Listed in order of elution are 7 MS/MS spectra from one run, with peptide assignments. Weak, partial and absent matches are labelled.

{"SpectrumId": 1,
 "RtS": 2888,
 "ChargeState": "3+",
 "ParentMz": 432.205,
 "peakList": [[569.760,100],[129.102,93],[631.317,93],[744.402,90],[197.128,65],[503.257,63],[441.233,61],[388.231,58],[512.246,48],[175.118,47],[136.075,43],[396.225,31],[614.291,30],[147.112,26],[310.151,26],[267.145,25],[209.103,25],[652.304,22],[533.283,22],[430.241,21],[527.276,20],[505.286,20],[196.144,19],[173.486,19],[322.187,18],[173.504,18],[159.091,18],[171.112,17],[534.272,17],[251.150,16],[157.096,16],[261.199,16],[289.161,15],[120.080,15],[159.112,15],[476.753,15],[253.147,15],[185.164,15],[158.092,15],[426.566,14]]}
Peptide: GVDLQESNPASR and a sodium ion in place of a proton (+21.982 Da), position not fixed by the fragments (confidence 0.40)
Fragment matches:
129.102	a2
157.096	b2
158.092	y1-NH3
175.118	y1
430.241	y4
512.246	y9²⁺
569.760	y10²⁺
614.291	y6-NH3
631.317	y6

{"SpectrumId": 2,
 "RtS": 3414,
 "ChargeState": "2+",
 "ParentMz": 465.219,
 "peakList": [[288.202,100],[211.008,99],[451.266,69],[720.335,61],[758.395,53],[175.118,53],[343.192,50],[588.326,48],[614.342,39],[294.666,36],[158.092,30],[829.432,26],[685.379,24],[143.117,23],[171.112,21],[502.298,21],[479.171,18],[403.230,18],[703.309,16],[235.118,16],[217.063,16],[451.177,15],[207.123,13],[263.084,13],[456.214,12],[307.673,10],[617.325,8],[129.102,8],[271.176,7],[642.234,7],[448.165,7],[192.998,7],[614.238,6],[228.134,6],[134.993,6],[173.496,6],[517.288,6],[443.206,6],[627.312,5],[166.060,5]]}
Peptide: C[Pyro-carbamidomethyl]TPHYIR (confidence 0.75)
Fragment matches:
158.092	y1-NH3
175.118	y1
207.123	int PH-CO
217.063	a2
235.118	int PH
271.176	y2-NH3
288.202	y2
294.666	y4²⁺
343.192	y5²⁺
451.177	a4
451.266	y3
456.214	p-H2O²⁺
479.171	b4
588.326	y4
614.238	a5
642.234	b5
685.379	y5

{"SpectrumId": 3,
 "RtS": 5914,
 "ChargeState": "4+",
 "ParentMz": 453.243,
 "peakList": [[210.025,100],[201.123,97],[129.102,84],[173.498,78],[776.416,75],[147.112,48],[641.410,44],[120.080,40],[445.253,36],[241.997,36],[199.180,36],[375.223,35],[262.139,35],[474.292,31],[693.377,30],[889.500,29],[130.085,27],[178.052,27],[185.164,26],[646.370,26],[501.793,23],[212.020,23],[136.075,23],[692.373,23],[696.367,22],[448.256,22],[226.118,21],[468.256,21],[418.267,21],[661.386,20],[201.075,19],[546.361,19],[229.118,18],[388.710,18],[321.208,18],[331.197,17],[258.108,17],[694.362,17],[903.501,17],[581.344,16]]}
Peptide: no peptide assigned

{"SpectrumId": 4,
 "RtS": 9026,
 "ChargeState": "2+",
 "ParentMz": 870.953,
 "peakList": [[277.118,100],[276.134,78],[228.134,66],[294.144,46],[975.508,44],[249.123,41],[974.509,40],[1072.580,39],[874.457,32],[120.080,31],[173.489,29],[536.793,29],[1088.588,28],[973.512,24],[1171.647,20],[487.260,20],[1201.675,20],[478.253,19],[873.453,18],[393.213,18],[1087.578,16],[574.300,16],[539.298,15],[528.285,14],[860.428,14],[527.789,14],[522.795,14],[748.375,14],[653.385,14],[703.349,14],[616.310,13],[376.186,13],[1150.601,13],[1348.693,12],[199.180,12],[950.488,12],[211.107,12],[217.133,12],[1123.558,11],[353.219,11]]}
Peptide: FEPFSNKGQTLVVQF (confidence 0.60)
Fragment matches:
120.080	imm. F
249.123	a2
276.134	y2-H2O
277.118	b2
294.144	y2
376.186	y3-NH3
393.213	y3
574.300	int PFSNK
616.310	b11-H2O²⁺
874.457	y8-NH3
1348.693	b12

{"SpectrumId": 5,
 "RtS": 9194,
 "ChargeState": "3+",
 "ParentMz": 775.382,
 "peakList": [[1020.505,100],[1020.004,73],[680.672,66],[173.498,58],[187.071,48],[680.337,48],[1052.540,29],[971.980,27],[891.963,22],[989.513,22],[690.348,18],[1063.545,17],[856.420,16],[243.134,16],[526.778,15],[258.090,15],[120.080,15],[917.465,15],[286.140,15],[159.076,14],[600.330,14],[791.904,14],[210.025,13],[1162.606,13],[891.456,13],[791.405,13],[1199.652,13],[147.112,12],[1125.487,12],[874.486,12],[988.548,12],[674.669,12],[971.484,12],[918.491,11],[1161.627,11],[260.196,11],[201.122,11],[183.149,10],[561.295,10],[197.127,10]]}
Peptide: unknown

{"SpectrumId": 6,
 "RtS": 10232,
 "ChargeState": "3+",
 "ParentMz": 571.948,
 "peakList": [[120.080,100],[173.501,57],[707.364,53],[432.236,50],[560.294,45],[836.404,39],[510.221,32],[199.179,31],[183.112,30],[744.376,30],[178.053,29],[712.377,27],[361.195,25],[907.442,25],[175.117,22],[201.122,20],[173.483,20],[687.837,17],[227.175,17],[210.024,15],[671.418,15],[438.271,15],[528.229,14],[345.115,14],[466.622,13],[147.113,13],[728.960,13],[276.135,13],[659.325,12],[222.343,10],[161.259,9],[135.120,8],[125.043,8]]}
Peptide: EVDTTLFAEFQAWR isolated at M+1 (confidence 0.99)
PTMs: none | Formula: C79H113N19O24 | Share of listed intensity explained: 50% | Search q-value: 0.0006
Fragment matches:
120.080	imm. F
175.117	y1
201.122	a2
276.135	int FQ
361.195	y2
432.236	y3
528.229	b5-H2O
560.294	y4
659.325	b6
707.364	y5
836.404	y6
907.442	y7

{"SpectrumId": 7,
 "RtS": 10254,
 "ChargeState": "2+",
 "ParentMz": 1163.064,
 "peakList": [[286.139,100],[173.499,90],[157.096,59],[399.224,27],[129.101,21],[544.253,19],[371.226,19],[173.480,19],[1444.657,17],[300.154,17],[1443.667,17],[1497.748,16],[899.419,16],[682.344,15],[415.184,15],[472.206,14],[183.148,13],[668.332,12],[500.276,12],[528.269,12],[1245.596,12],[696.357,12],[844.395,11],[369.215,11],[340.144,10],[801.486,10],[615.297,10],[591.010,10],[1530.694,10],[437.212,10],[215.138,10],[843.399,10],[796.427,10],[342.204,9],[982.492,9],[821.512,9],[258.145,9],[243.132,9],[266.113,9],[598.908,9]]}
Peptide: GVEIEGPLSAQTNWDIAHMISG (confidence 0.90)
PTMs: none | Formula: C101H157N27O34S | Share of listed intensity explained: 58% | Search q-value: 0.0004
Fragment matches:
129.101	a2
157.096	b2
215.138	int EI-CO
243.132	int EI
258.145	a3
286.139	b3
300.154	int IEG
340.144	int AHM
342.204	int VEI
369.215	int PLSA
371.226	a4
399.224	b4
437.212	int DIAH
528.269	b5
544.253	y5
615.297	y6
682.344	b7
843.399	y8
899.419	y17²⁺
1443.667	y13
1530.694	y14

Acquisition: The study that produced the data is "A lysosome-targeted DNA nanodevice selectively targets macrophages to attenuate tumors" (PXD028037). organism=Mus musculus. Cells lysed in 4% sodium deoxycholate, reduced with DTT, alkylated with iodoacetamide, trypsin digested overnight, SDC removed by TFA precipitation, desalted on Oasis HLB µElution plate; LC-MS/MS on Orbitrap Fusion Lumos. The digest was prepared with trypsin. Spectra from Orbitrap Fusion Lumos, fragmentation method HCD.